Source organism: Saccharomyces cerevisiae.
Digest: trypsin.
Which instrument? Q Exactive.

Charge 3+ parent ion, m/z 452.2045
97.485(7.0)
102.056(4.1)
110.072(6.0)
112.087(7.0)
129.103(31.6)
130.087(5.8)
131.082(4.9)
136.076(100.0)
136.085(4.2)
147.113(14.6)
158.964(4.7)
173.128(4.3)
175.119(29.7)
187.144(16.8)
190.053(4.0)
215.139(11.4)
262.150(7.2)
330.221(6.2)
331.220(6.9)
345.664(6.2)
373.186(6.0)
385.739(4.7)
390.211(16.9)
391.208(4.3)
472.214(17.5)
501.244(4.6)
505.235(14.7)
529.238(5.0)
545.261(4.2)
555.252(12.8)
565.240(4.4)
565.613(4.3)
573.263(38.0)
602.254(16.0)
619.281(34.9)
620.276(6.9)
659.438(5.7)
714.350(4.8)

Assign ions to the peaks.
175.12 = y1 +R, 262.15 = y2 +S, 390.21 = y3 +Q, 505.24 = y4 +D, 619.28 = y5 +N, 472.21 = b4, 573.26 = b5 +T, 373.19 = y3-NH3, 602.25 = y5-NH3, 555.25 = b5-H2O, 102.06 = immonium E, 112.09 = immonium R-NH3, 136.08 = immonium Y

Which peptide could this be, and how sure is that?
AREDTYNDQSR
Match confidence: 0.99
Could also be: none in contention

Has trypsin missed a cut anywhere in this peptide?
The sequence shows 1: after R2.